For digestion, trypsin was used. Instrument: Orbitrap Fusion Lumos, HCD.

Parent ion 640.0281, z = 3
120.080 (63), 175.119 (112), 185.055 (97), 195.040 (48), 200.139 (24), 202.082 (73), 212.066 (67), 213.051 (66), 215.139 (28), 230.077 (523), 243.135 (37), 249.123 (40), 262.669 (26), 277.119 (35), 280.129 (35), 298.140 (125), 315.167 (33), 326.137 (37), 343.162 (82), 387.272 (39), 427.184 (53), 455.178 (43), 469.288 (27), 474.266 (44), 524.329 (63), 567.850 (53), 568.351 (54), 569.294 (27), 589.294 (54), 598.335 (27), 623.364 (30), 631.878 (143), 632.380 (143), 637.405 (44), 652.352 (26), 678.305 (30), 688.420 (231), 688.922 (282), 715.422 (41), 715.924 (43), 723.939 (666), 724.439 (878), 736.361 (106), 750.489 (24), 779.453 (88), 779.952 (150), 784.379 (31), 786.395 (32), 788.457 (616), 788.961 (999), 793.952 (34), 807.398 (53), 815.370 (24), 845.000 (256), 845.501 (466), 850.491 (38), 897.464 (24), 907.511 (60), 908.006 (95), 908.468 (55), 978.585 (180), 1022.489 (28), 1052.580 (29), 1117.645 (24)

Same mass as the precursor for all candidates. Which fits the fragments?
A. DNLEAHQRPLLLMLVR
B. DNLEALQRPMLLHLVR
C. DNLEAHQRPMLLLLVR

B, that is, DNLEALQRPMLLHLVR. b and y ions with a match: 8 for A, 16 for B and 8 for C.

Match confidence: 0.99
What each peak is: {"y13^2+ iso1": 788.961, "y12^2+ iso1": 724.439, "y12^2+": 723.939, "y13^2+": 788.457, "b2": 230.077, "y14^2+ iso1": 845.501, "y11^2+ iso1": 688.922, "y14^2+": 845.000, "y11^2+": 688.420, "y8": 978.585, "y13-NH3^2+": 779.952, "y10^2+ iso1": 632.380, "y10^2+": 631.878, "y1": 175.119, "y13-H2O^2+": 779.453, "b3": 343.162, "a2": 202.082, "b2-H2O": 212.066, "b2-NH3": 213.051, "y4": 524.329, "y9^2+ iso1": 568.351, "y9^2+": 567.850, "y5": 637.405, "b4-NH3": 455.178, "y12-NH3^2+ iso1": 715.924, "y12-NH3^2+": 715.422, "y3": 387.272, "b3-NH3": 326.137, "int(LE)": 243.135, "a3": 315.167, "b7": 784.379, "y10-NH3^2+": 623.364, "int(LE-CO)": 215.139, "int(ALQR)": 469.288, "y4^2+": 262.669, "y6": 750.489}